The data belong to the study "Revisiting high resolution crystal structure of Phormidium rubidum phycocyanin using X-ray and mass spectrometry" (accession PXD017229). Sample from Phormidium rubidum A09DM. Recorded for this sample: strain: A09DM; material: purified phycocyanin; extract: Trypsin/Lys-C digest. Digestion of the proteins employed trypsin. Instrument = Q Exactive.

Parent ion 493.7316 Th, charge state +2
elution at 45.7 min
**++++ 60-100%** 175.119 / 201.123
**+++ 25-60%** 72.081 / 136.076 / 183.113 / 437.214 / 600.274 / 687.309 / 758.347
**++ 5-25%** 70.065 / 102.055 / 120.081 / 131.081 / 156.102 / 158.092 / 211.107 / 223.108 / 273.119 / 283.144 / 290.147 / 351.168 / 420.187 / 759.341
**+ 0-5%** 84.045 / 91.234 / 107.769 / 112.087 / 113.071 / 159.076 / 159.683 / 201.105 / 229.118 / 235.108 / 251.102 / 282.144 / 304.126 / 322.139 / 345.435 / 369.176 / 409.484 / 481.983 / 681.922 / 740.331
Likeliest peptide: EIGSYFDR
Match probability: 0.99
Modified residues: none
Elemental formula: C44H63N11O15
Monoisotopic mass: 985.4505 Da
Error: -1.9 ppm
Intensity explained: 47%
Observed mass: 985.449 Da
Cleavage: one end was not made by the enzyme
Residues the ladder does not order: E1-G3
Assigned peaks:
- y(1), 175.119
- y(2), 290.147
- y(3), 437.214
- y(4), 600.274
- y(5), 687.309
- y(1)-17, 158.092
- y(2)-17, 273.119
- y(3)-17, 420.187
- b(3)-18, 282.144
- b(4)-18, 369.176
- a(1), 102.055
- int(SY-28), 223.108
- int(SY), 251.102
- Imm-E-18, 84.045
- Imm-R-17, 112.087
- Imm-F, 120.081
- Imm-Y, 136.076